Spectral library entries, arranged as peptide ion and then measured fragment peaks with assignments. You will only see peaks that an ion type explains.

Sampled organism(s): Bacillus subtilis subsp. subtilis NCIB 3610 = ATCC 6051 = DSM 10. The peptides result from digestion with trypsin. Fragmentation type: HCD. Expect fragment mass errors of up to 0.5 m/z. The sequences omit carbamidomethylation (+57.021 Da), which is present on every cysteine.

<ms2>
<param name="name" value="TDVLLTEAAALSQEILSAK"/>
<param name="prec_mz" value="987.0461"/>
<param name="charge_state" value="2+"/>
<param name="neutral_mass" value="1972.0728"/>
<mzs>217.20 298.09 305.16 316.14 401.18 411.14 418.15 429.20 514.22 530.22 531.30 542.17 625.22 643.20 660.32 875.28 1059.56 1130.44</mzs>
<intensities>252 226 524 1000 230 173 272 622 186 162 175 244 223 164 205 457 399 294</intensities>
<ion>"b2" "b3-18" "y3" "b3" "a4 or y4-17" "b4-18" "y4" "b4" "a5 or y5-17" "y10^2" "y5" "b5" "b6-18" "b6" "y6" "y8" "y10" "y11"</ion>
</ms2>
Reliability: 0.99